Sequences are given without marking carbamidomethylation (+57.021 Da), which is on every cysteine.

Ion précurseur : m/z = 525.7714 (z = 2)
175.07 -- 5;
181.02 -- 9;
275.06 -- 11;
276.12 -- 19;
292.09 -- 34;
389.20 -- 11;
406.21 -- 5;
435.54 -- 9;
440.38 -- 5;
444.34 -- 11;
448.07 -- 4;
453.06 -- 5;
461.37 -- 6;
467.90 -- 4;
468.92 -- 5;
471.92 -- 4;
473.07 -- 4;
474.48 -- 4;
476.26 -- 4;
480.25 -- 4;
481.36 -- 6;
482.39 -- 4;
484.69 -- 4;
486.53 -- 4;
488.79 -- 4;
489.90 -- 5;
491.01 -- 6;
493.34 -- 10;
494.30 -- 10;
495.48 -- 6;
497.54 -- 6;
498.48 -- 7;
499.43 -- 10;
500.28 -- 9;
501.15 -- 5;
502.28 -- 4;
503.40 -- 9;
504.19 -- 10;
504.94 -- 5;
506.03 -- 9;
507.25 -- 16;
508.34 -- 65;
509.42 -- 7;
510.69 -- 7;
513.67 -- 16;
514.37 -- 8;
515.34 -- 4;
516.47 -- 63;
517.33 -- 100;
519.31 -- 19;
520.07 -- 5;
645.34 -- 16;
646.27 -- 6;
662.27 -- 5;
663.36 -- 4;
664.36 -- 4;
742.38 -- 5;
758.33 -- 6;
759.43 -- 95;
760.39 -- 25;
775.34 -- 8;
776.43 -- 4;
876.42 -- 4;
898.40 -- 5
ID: YQNQQITR - firm, 99%
PTMs: none
Calculated mass: 1049.5254 Da
Error: +2.7 ppm
Cleavages seen: 6 of 7
Specificity: one end was not made by the enzyme
Residues whose order the peaks leave open: none
Fragment matches:
y1	175.07
b2-NH3	275.06
y2	276.12
b2	292.09
y3	389.20
b3	406.21
y7 2+	444.34
precursor-H2O 2+	516.47
y5	645.34
y5 isotope	646.27
b5	662.27
y6-NH3	742.38
b6-NH3	758.33
y6	759.43
y6 isotope	760.39
b6	775.34
b6 isotope	776.43
b7	876.42

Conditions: Sample conditions: run type: standard; material: synthetic tryptic peptide pool. Mass spectrometer: Orbitrap Fusion ETD. Fragmentation method: CID. Fragment masses are of low resolution, good to about 0.5 m/z. These are synthetic peptides, not a digest.